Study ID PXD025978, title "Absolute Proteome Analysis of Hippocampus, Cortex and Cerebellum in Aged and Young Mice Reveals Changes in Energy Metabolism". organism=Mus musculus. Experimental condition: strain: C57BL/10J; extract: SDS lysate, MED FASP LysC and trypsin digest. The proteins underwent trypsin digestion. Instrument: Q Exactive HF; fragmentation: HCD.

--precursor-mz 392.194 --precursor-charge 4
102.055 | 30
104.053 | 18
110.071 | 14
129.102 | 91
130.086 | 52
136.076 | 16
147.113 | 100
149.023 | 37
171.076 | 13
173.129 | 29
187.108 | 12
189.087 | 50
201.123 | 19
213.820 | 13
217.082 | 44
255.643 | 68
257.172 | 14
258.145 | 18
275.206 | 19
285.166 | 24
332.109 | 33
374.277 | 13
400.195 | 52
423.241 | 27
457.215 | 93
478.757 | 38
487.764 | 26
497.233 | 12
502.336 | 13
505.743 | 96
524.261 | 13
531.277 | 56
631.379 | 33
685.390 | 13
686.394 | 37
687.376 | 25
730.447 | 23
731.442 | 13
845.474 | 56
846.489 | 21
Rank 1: RGADGVMRTMNTEK, probability 90%
Mods: none | Molecular formula: C61H108N22O22S2 | Calculated monoisotopic mass: 1564.7450 Da | Matched intensity: 44% | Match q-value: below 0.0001 | Protein match: Phosphatidylinositol-binding clathrin assembly protein (Picalm, Q7M6Y3) | Species: Mus musculus | Measured neutral mass: 1564.747 Da | Order taken from the database: R1-A3, M7-E13
Peak annotations:
102.055 | 30 <imm E>
104.053 | 18 <imm M>
110.071 | 14 <?>
129.102 | 91 <y1-H2O>
130.086 | 52 <y1-NH3>
136.076 | 16 <?>
147.113 | 100 <y1>
149.023 | 37 <?>
171.076 | 13 <?>
173.129 | 29 <?>
187.108 | 12 <?>
189.087 | 50 <?>
201.123 | 19 <?>
213.820 | 13 <?>
217.082 | 44 <?>
255.643 | 68 <?>
257.172 | 14 <a3>
258.145 | 18 <y2-H2O>
275.206 | 19 <?>
285.166 | 24 <b3>
332.109 | 33 <?>
374.277 | 13 <?>
400.195 | 52 <b4>
423.241 | 27 <?>
457.215 | 93 <b5>
478.757 | 38 <?>
487.764 | 26 <?>
497.233 | 12 <y8-NH3^2>
502.336 | 13 <?>
505.743 | 96 <y8^2>
524.261 | 13 <?>
531.277 | 56 <?>
631.379 | 33 <?>
685.390 | 13 <?>
686.394 | 37 <?>
687.376 | 25 <?>
730.447 | 23 <?>
731.442 | 13 <?>
845.474 | 56 <?>
846.489 | 21 <?>
Another precursor seems to contribute: LSEDVEQVKK [z=3] - 201.12 -> b2; 275.21 -> y2; 374.28 -> y3; 502.34 -> y4; 631.38 -> y5; 730.45 -> y6; 845.47 -> y7